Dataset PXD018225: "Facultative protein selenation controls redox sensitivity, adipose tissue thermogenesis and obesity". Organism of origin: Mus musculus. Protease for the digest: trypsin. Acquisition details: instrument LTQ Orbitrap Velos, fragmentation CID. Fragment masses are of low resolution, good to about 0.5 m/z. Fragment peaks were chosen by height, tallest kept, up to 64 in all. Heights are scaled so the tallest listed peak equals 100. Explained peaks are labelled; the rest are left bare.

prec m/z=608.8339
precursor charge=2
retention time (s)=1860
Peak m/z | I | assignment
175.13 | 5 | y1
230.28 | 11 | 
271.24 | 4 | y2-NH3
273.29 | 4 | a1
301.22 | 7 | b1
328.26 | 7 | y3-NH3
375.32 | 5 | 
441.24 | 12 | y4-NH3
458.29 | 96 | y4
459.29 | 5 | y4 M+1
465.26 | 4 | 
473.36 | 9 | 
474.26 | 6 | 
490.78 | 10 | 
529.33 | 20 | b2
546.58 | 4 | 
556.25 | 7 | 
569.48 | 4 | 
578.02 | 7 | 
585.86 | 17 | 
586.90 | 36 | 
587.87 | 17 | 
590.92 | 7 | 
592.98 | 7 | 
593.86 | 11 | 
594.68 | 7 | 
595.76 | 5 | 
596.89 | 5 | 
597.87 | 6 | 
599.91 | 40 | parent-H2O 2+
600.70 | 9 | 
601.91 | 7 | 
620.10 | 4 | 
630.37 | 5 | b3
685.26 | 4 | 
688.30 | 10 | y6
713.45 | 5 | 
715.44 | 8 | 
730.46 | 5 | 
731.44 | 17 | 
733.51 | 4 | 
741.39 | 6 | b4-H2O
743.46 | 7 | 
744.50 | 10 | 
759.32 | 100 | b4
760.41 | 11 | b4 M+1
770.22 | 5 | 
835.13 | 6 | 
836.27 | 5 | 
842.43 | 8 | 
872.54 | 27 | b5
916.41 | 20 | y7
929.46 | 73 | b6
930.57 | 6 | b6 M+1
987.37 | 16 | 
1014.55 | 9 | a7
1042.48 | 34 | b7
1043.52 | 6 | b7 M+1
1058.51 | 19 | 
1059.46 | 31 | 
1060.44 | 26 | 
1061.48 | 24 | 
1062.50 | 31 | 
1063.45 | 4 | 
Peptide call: (+229.16)-AC(+125.05)TELGIR
Certainty: 0.99
Other possibilities: nothing close
Modifications: a TMT 6/10/11-plex tag on the N-terminus and N-ethylmaleimide on C2; Calculated mass: 1215.6484 Da; Mass error: +3.9 ppm; Matched intensity: 54%; Bond coverage: 7 of 7; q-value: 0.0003; Measured neutral mass: 1215.653 Da; Order not fixed by the main ion series: none